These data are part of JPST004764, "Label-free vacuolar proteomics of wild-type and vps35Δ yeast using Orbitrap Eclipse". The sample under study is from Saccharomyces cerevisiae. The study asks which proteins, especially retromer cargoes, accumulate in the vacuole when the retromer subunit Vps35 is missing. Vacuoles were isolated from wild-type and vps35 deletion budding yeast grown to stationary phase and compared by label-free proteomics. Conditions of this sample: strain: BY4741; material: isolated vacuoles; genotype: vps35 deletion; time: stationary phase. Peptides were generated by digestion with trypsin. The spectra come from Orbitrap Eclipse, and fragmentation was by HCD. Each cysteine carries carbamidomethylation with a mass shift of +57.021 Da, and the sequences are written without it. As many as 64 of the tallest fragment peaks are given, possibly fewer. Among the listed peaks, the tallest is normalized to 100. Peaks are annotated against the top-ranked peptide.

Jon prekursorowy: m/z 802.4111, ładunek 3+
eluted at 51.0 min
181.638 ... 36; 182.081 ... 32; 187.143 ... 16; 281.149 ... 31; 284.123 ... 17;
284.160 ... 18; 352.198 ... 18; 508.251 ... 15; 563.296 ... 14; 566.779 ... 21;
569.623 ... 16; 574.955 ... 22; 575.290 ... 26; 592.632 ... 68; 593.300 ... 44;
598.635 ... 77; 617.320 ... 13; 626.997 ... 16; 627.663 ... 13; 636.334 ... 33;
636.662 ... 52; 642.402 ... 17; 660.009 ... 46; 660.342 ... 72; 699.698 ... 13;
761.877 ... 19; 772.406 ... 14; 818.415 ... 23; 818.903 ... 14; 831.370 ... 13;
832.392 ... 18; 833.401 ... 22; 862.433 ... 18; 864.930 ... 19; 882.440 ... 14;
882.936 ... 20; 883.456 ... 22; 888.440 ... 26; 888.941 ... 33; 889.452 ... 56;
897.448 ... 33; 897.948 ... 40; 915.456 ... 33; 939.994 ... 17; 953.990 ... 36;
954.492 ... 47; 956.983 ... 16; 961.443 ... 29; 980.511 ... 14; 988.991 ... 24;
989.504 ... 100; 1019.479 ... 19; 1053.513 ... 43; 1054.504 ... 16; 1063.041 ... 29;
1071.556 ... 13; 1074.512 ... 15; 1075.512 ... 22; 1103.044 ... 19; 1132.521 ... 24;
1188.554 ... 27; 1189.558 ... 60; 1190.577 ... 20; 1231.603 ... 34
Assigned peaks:
- y(1) +Y, 182.08
- y(2) +V, 281.15
- b(3) +TLH, 352.20
- b(11), 1231.60
- b(14) 2+ +PGH, 761.88
- b(15) 2+ +L, 818.42
- b(17) 2+ +SA, 897.45
- b(18) 2+ +I, 953.99
- b(19) 2+ +A, 989.50
- b(20) 2+ +F, 1063.04
- b(17)-H2O 2+, 888.44
- b(17)-NH3 2+, 888.94
- b(19)-H2O 2+, 980.51
- a(2), 187.14
- int(PGHLSA), 563.30
- b(17) 2+ isotope, 897.95
- b(18) 2+ isotope, 954.49
Interpretation: TLHSVNEHVDVPGHLSAIAFVY - 90%
Calculated mass: 2404.2175 Da | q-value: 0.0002 | Protein: Carboxypeptidase S (CPS1, P27614) | Species: Saccharomyces cerevisiae | Neutral mass: 2404.211 Da | Termini: one end was not made by the enzyme | Order not shown by the fragments: T1-H3, S4-V11, P12-H14, S16-A17